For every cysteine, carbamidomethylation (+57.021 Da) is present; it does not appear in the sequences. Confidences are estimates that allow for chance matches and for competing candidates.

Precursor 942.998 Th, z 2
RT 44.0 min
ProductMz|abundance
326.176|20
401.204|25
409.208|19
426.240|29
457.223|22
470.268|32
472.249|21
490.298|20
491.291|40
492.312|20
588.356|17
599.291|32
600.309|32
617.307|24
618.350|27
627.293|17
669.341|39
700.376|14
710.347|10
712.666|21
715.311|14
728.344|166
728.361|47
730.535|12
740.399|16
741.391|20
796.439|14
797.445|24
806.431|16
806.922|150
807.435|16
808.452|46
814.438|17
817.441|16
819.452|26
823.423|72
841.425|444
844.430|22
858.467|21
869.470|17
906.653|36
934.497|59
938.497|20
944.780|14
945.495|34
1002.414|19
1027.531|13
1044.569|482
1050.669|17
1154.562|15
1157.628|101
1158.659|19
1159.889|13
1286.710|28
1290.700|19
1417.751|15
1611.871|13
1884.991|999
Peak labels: {"470.27": "b5", "490.30": "y4", "618.35": "y5", "710.35": "b7-H2O", "728.34": "b7", "806.43": "y14^2", "823.42": "b8-H2O", "841.43": "b8", "934.50": "prec-NH3^2", "938.50": "b9", "1027.53": "y9-NH3", "1044.57": "y9", "1154.56": "b11", "1286.71": "y11", "1611.87": "y14", "1884.99": "prec"}
Best candidate: TATPVEEIPQ(deam)SIQTLTR
Est. probability: 55%
Next best: TATPVEEIPQSIQ(deam)TLTR 15%

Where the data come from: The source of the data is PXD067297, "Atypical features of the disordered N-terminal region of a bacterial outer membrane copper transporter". The sample material stems from Caulobacter vibrioides NA1000. The sample was digested using trypsin. Source instrument: timsTOF Pro.